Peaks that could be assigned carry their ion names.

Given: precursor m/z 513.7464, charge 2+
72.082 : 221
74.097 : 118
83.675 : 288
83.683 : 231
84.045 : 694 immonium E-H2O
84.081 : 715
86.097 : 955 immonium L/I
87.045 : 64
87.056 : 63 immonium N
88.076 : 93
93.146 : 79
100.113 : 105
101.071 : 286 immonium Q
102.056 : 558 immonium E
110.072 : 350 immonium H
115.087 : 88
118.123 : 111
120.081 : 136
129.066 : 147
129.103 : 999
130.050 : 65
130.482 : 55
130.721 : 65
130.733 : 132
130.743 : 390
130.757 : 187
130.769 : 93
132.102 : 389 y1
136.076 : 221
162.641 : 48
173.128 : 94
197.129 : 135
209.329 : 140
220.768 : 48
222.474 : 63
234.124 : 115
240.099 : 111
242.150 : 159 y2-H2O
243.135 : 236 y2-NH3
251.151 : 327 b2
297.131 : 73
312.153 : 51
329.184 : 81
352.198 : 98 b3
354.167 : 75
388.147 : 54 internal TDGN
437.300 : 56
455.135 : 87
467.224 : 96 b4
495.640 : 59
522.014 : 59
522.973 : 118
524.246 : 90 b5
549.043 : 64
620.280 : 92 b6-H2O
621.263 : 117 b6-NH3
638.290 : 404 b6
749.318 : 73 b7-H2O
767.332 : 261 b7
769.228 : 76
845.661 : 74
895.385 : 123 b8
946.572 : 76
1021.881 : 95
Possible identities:
1) IHTDGNEQI 50%
2) IHTDGNEQL 50%
Mass alone cannot separate the I and L versions.

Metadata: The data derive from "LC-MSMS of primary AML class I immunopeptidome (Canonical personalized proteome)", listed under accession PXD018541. This sample is of Homo sapiens origin. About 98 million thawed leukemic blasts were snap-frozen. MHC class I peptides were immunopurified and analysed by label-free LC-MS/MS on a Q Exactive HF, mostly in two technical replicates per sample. Conditions of this sample: material: leukemic blasts; clinical group: acute myeloid leukemia; extract: MHC class I peptides. Note that the peptides were measured with no protease digestion. For these measurements the instrument was Q Exactive HF.